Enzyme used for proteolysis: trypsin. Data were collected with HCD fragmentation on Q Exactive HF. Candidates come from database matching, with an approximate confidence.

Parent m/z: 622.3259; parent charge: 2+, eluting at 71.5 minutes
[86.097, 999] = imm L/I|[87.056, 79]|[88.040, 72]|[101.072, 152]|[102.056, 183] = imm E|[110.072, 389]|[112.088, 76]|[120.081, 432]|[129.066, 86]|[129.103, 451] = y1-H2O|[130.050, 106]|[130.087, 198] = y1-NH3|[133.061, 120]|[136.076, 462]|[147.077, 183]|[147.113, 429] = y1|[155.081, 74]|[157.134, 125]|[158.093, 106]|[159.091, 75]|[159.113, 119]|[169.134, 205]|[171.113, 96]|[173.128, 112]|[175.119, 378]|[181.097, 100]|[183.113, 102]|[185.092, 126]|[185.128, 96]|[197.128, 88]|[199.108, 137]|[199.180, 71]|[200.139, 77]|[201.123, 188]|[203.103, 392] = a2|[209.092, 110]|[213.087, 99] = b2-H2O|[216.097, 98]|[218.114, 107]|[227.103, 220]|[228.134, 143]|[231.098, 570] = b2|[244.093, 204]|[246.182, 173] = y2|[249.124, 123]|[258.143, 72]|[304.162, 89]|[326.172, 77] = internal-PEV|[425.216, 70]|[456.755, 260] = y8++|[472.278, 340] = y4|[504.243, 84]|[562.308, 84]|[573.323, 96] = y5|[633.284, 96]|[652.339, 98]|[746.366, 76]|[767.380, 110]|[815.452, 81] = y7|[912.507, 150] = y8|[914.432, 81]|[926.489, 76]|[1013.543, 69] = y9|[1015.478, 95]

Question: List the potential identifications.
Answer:
- TETPELTPEVK: high, 99%

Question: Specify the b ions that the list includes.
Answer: b2.

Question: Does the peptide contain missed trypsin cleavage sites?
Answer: Zero missed sites.

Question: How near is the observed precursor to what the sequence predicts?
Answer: Calculation gives m/z 622.3245, hence an error of +2.3 ppm.

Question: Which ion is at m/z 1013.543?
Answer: That peak, m/z 1013.543, is y9: the last 9 residues (TPELTPEVK), charge 1+.